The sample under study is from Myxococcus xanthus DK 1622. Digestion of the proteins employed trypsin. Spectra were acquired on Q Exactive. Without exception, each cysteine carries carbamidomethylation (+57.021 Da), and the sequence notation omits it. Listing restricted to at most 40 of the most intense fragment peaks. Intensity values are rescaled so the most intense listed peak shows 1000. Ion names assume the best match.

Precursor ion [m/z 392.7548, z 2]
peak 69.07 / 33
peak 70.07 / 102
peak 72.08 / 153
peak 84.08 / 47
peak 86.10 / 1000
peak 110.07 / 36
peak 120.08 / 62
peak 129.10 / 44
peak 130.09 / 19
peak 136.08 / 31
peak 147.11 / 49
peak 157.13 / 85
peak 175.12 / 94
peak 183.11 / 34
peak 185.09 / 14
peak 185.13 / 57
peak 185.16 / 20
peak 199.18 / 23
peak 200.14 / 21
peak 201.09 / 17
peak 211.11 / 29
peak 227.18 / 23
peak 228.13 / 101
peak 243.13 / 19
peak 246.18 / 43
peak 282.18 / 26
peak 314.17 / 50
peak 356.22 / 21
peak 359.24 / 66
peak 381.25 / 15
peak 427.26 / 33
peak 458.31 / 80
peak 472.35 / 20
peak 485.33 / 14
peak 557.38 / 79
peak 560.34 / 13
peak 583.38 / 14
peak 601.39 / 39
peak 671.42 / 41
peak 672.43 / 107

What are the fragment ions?
175.12	y1
359.24	y3
458.31	y4
557.38	y5
671.42	y6
228.13	b2
211.11	b2-17
200.14	a2
157.13	AL-28 internal
185.13	AL internal
72.08	immonium V
86.10	immonium L/I

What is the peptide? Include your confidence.
LNVVALR
Confidence: very likely
Other contenders: LNVVAIR, long shot
Mass alone cannot separate the I and L versions.

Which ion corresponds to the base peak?
m/z 86.10 is labelled immonium L/I, which refers to the immonium ion of leucine or isoleucine.

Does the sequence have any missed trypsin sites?
Count: 0.